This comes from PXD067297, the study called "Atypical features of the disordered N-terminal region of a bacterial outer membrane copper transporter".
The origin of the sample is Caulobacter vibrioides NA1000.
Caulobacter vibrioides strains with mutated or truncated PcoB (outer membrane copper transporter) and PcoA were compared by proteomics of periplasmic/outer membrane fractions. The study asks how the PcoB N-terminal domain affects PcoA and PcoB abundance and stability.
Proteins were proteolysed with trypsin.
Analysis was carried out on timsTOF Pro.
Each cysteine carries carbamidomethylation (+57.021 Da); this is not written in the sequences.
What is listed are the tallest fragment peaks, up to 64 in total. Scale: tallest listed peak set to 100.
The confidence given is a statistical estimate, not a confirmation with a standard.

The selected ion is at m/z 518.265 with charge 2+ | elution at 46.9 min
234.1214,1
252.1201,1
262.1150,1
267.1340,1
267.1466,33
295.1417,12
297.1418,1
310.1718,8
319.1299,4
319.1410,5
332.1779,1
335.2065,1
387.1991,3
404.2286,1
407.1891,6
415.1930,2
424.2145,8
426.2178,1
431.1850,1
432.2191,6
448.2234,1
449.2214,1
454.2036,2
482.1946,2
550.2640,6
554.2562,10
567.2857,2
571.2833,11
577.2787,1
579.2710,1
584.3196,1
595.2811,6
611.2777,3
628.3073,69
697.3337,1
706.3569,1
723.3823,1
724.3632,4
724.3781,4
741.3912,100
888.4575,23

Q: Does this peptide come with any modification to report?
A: No, nothing to report.

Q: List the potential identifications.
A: FFLGFNYK
Certainty: 0.99

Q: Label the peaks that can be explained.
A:
y2 310.1718
y3 424.2145
y4 571.2833
y5 628.3073
y6 741.3912
y7 888.4575
b2 295.1417
y3-NH3 407.1891
y4-NH3 554.2562
y5-NH3 611.2777
y6-NH3 724.3632
a2 267.1466
int. FN-CO 234.1214
int. FN 262.1150
int. LGFN 432.2191

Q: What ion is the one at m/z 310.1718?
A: m/z 310.1718 is y2: the last 2 residues (YK), charge 1+.

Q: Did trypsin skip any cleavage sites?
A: Count: 0.